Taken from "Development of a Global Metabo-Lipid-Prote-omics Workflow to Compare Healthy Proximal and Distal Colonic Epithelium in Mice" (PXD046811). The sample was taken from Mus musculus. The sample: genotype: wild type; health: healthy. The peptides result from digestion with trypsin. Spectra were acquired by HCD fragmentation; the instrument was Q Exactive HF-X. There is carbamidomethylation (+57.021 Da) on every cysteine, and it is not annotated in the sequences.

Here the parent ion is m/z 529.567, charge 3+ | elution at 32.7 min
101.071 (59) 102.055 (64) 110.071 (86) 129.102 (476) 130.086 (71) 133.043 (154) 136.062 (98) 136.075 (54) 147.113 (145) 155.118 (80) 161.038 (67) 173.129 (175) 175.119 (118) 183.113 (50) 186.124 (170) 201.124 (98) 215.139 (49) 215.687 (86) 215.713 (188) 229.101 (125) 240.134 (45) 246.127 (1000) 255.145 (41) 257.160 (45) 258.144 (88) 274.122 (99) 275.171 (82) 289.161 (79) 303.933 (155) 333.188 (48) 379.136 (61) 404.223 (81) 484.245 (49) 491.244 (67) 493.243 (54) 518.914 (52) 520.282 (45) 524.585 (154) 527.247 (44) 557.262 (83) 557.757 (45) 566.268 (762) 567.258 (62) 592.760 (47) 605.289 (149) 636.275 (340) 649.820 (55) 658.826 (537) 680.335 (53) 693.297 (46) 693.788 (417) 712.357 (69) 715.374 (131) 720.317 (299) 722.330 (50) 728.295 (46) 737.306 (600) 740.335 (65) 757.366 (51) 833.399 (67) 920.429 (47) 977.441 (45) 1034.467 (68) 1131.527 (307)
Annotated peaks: [(175.119, "y1 +R"), (333.188, "y3 +AS"), (404.223, "y4 +A"), (693.297, "y6 +CE"), (592.760, "y10++"), (636.275, "y11++ +S"), (693.788, "y12++ +D"), (737.306, "y13++ +S"), (201.124, "b2 +LS"), (728.295, "y13-H2O++"), (183.113, "b2-H2O"), (173.129, "a2"), (102.055, "immonium E"), (133.043, "immonium C(cam)"), (136.075, "immonium Y")]
Proposed sequence: LSDSGRYDCEAASR, probability 0.99
Formula: C62H99N21O26S
Theoretical neutral mass: 1585.6791 Da
Explained intensity: 26%
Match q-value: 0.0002
Taxon: Mus musculus
Order not shown by the fragments: G5-D8, C9-E10, A12-S13